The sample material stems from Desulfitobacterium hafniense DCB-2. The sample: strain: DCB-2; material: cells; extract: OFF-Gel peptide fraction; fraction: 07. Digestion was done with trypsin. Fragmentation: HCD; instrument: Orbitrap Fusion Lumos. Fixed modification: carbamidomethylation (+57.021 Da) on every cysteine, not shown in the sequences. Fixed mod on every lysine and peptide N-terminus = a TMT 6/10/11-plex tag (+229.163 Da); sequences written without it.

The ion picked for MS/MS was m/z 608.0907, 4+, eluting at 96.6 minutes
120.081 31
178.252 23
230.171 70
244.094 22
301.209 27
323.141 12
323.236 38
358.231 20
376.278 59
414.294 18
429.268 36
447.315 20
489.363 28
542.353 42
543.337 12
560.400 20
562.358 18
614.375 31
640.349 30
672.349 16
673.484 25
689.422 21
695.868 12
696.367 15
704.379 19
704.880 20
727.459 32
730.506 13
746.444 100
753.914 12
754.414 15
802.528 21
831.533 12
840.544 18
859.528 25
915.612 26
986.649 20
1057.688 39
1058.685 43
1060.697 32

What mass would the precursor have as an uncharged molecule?
Mass (neutral) 2428.334 Da, computed as (m/z − 1.00728) × 4.

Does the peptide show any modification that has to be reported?
Yes, record oxidation on M11.

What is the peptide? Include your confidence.
QALFGIVQGSM[Oxidation]YEDLRK
Conf.: 98%

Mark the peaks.
120.081	immonium F
230.171	intact tag
323.236	y3++
358.231	b1
376.278	y1
429.268	b2
542.353	b3
640.349	y9-CH4SO++
672.349	y9++
689.422	b4
746.444	b5
831.533	a6
859.528	b6

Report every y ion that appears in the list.
y1, y3 and y9.

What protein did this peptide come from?
Queuine tRNA-ribosyltransferase (tgt, B8FQV2), residues 183 to 199.

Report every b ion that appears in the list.
b1, b2, b3, b4, b5 and b6.

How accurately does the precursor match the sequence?
Against the calculated m/z of 608.0870, the error is +6.0 ppm.